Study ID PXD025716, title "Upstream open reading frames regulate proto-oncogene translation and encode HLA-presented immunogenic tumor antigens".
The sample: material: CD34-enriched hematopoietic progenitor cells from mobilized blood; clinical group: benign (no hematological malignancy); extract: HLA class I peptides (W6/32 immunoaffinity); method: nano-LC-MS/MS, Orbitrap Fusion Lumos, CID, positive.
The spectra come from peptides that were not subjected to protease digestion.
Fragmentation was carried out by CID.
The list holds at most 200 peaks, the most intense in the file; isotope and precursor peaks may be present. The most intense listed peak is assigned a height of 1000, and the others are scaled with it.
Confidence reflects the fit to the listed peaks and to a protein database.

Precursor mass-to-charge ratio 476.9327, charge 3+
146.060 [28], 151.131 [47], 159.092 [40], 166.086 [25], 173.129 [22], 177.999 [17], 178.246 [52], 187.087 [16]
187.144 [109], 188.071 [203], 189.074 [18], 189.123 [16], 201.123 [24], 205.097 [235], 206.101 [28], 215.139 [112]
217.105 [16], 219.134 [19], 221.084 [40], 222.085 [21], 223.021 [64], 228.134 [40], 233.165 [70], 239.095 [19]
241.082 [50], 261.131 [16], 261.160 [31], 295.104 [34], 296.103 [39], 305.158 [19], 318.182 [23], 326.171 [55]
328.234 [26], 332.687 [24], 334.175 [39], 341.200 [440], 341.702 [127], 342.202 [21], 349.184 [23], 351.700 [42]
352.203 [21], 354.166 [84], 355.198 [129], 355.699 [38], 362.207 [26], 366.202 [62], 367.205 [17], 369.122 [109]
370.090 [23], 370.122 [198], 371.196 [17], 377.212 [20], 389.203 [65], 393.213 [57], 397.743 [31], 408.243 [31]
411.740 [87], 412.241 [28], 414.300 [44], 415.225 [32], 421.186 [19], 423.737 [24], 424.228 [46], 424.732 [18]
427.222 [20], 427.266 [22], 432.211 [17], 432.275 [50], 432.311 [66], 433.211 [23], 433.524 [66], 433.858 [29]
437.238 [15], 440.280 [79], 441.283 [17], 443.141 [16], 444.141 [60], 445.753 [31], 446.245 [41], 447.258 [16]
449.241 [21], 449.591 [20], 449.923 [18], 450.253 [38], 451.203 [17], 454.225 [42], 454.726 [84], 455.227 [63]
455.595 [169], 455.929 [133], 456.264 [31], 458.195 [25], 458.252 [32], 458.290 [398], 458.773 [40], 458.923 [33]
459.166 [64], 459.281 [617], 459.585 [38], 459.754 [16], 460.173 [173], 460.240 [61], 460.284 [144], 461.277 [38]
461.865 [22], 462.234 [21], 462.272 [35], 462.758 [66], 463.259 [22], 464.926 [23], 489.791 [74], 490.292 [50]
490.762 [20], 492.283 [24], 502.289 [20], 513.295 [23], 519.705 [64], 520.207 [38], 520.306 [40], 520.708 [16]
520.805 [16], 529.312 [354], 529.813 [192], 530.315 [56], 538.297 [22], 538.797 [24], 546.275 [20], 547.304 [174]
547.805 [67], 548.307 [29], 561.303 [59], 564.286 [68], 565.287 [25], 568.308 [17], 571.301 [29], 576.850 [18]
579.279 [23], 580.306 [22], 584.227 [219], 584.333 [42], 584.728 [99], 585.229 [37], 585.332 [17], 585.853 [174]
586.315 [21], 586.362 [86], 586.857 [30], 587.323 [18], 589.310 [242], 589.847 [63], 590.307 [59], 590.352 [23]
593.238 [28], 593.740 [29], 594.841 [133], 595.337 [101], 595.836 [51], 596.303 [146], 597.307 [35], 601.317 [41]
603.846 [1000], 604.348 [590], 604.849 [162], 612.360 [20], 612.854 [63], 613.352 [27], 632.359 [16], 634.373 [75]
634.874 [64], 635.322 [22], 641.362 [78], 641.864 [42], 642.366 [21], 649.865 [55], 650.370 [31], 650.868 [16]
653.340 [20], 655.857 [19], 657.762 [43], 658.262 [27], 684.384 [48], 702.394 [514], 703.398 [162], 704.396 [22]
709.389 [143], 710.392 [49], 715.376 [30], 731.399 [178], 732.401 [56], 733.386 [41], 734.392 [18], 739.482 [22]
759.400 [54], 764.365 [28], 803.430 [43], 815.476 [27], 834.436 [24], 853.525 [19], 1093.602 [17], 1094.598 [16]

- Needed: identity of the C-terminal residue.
  Tryptophan, i.e. W.

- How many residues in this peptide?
  11 amino acid residues.

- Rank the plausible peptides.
  #1 EEINKIIRDLW (prob. 0.99)

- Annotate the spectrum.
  [(205.097, "y1 +W"), (318.182, "y2 +L"), (433.211, "y3 +D"), (589.310, "y4 +R"), (702.394, "y5 +I"), (351.700, "y5++"), (815.476, "y6 +I"), (408.243, "y6++"), (529.312, "y8++ +NK"), (585.853, "y9++ +I"), (612.854, "b10++"), (187.087, "y1-H2O"), (571.301, "y4-H2O"), (684.384, "y5-H2O"), (520.306, "y8-H2O++"), (576.850, "y9-H2O++"), (241.082, "b2-H2O"), (354.166, "b3-H2O"), (596.303, "b5-H2O"), (709.389, "b6-H2O"), (355.198, "b6-H2O++"), (411.740, "b7-H2O++"), (489.791, "b8-H2O++"), (1093.602, "b9-H2O"), (547.304, "b9-H2O++"), (603.846, "b10-H2O++"), (159.092, "Imm-W"), (206.101, "y1 13C"), (352.203, "y5++ 13C"), (355.699, "b6-H2O++ 13C"), (412.241, "b7-H2O++ 13C"), (490.292, "b8-H2O++ 13C"), (520.805, "y8-H2O++ 13C"), (529.813, "y8++ 13C"), (530.315, "y8++ 13C2"), (547.805, "b9-H2O++ 13C"), (548.307, "b9-H2O++ 13C2"), (597.307, "b5-H2O 13C"), (604.348, "b10-H2O++ 13C"), (604.849, "b10-H2O++ 13C2"), (613.352, "b10++ 13C"), (703.398, "y5 13C"), (704.396, "y5 13C2"), (710.392, "b6-H2O 13C"), (1094.598, "b9-H2O 13C")]
Probable co-eluting peptide: FMATIAEGL [z=2] - y2 189.123, y4 389.203, b4 451.203, y5 502.289, b5 564.286, b6 635.322, b7 764.365